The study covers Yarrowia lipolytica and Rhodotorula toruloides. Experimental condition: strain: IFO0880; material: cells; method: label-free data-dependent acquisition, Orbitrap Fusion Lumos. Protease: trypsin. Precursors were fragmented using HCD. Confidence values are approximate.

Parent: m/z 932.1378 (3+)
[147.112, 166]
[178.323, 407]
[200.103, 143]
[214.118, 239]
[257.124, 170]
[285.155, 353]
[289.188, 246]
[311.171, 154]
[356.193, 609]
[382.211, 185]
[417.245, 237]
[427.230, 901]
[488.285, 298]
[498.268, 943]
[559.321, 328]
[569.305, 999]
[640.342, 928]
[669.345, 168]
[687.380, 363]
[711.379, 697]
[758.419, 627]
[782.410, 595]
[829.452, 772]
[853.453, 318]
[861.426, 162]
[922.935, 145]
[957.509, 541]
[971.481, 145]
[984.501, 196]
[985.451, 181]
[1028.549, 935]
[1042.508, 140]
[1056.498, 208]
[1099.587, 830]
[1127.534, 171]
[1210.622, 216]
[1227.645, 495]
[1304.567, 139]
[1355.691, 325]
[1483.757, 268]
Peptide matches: {"AAAAAAAAAAAAMAQQQQQAAQAAQAAQAAK": "99%"}
Mods: none | Calculated mass: 2793.3940 Da | Mass error: -0.9 ppm | Matched intensity: 87% | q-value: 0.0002 | Neutral mass: 2793.392 Da | Order not shown by the fragments: A14-Q16
Peaks accounted for:
[147.112, 166] [y1]
[178.323, 407] [?]
[200.103, 143] [int AQ]
[214.118, 239] [b3]
[257.124, 170] [int QQ]
[285.155, 353] [b4]
[289.188, 246] [y3]
[311.171, 154] [?]
[356.193, 609] [b5]
[382.211, 185] [?]
[417.245, 237] [y4]
[427.230, 901] [b6]
[488.285, 298] [y5]
[498.268, 943] [b7]
[559.321, 328] [y6]
[569.305, 999] [b8]
[640.342, 928] [b9]
[669.345, 168] [?]
[687.380, 363] [y7]
[711.379, 697] [b10]
[758.419, 627] [y8]
[782.410, 595] [b11]
[829.452, 772] [y9]
[853.453, 318] [b12]
[861.426, 162] [?]
[922.935, 145] [?]
[957.509, 541] [y10]
[971.481, 145] [y19^2]
[984.501, 196] [b13]
[985.451, 181] [?]
[1028.549, 935] [y11]
[1042.508, 140] [?]
[1056.498, 208] [?]
[1099.587, 830] [y12]
[1127.534, 171] [?]
[1210.622, 216] [y13-NH3]
[1227.645, 495] [y13]
[1304.567, 139] [?]
[1355.691, 325] [y14]
[1483.757, 268] [y15]